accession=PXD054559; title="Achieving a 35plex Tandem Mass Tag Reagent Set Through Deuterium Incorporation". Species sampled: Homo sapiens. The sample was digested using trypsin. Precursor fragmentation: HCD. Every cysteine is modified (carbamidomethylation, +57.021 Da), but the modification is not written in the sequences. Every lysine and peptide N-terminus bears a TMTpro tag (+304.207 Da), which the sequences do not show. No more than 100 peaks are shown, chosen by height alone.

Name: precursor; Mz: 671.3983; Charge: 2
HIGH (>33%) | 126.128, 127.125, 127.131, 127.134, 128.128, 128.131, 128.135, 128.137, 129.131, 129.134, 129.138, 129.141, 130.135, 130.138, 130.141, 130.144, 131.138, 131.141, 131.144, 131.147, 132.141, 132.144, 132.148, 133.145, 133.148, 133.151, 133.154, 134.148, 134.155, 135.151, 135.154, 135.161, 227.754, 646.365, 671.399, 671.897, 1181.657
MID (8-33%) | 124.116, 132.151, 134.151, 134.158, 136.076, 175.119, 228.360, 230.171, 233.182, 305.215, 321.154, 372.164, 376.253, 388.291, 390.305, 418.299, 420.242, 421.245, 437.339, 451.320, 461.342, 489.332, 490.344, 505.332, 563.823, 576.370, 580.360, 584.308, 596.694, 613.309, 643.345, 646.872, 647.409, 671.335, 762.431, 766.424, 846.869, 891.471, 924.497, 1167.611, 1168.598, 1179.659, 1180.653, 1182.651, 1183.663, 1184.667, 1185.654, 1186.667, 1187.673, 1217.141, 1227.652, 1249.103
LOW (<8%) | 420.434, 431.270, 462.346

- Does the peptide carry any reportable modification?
  The answer is no.

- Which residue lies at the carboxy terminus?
  K, lysine.

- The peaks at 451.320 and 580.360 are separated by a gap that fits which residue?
  Measured gap 129.040 versus residue mass 129.043: a match to glutamate (E).

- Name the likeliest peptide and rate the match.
  LSAADEK
How sure: 98%

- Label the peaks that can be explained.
  reporter ion 126.13, reporter ion 127.13, reporter ion 127.13, reporter ion 127.13, reporter ion 128.13, reporter ion 128.13, reporter ion 128.14, reporter ion 128.14, reporter ion 129.13, reporter ion 129.13, reporter ion 129.14, reporter ion 129.14, reporter ion 130.14, reporter ion 130.14, reporter ion 130.14, reporter ion 130.14, reporter ion 131.14, reporter ion 131.14, reporter ion 131.14, reporter ion 131.15, reporter ion 132.14, reporter ion 132.14, reporter ion 132.15, reporter ion 132.15, reporter ion 133.15, reporter ion 133.15, reporter ion 133.15, reporter ion 133.15, reporter ion 134.15, reporter ion 134.15, reporter ion 134.16, reporter ion 134.16, reporter ion 135.15, reporter ion 135.15, reporter ion 135.16, tag ion 305.22, a1 390.31, b1 418.30, y1 451.32, b2 505.33, b3 576.37, y2 580.36, b4 647.41, parent++ 671.40, parent++ isotope 671.90, b5 762.43, y4 766.42, b6 891.47, y6 924.50

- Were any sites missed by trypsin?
  None.

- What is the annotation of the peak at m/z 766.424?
  That peak, m/z 766.424, is y4: the last 4 residues (ADEK), charge 1+.